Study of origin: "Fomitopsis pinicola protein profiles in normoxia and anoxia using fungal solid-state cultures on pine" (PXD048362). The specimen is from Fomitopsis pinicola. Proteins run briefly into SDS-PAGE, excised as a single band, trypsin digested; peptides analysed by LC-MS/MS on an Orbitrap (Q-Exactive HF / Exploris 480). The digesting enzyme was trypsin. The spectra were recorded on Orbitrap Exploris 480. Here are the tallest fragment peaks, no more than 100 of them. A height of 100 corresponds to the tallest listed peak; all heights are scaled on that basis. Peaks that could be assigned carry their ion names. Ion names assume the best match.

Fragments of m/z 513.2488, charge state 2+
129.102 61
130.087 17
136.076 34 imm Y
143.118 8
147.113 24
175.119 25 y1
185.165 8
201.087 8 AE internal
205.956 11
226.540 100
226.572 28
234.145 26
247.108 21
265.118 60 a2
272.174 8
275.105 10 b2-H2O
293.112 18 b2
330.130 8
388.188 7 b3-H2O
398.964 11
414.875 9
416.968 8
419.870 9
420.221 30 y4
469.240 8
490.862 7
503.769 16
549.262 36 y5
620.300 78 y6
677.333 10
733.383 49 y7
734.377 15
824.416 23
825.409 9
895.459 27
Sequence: EYLAESSAR
Match confidence: high
Mods: none | Molecular formula: C43H68N12O17 | Cleavages seen: 5 of 8 | Precursor neutral mass: 1024.483 Da | Order not fixed by the main ion series: E1-Y2, S6-A8